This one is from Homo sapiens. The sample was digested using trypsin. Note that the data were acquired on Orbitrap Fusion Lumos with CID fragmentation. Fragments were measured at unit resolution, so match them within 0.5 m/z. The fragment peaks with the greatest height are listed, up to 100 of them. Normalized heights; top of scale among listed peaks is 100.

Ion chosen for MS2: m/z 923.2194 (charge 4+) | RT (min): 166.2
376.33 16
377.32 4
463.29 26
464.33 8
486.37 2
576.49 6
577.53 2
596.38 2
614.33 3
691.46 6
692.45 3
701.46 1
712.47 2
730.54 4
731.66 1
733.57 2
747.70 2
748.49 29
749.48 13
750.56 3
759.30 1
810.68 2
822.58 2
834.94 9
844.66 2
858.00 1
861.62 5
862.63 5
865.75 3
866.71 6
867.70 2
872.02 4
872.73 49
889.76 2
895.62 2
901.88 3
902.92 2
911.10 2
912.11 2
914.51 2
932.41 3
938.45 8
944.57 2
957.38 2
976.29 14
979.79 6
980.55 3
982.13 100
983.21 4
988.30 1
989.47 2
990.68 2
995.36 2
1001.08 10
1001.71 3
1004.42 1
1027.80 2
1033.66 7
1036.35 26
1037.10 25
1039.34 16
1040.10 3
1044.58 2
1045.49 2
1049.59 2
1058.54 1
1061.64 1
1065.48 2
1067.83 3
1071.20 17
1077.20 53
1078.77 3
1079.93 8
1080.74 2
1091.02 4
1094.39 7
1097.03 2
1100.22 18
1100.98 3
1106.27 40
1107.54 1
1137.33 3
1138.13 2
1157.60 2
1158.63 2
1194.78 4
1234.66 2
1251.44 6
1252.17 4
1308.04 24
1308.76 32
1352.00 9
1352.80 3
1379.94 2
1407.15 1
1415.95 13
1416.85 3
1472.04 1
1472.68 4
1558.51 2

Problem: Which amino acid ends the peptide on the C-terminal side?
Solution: Lysine (K).

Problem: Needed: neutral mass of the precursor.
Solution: 3688.848 Da, the result of (m/z minus 1.00728) times 4.

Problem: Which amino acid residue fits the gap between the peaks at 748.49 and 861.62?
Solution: It works out to 113.13, which fits leucine or isoleucine (L/I) (residue mass 113.08).

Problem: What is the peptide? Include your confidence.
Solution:
1. [TMT6plex]-AM[Oxidation]EQINSC[Carbamidomethyl]TALQHLDLSDNNISQIGDLSK[TMT6plex] (prob. 0.99)

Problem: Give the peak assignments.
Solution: 376.33 is y1; 377.32 is y1 13C; 463.29 is y2; 464.33 is y2 13C; 576.49 is y3; 577.53 is y3 13C; 691.46 is y4; 692.45 is y4 13C; 730.54 is y5-H2O; 731.66 is y5-H2O 13C; 748.49 is y5; 749.48 is y5 13C; 861.62 is y6; 932.41 is b6; 979.79 is b15(2+); 1036.35 is b16(2+); 1049.59 is y17(2+); 1137.33 is b18(2+); 1308.04 is b21(2+); 1379.94 is y23(2+)

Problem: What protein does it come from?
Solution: Centrosomal protein of 97 kDa (CEP97, Q8IW35), residues 116 to 144.

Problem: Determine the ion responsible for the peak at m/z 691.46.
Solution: The ion at m/z 691.46 is y4, corresponding to the last 4 residues (DLSK), charge 1+.

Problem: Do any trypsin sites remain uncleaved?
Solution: Missed cleavages: none.

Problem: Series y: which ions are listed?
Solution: y1, y2, y3, y4, y5, y6, y17 and y23.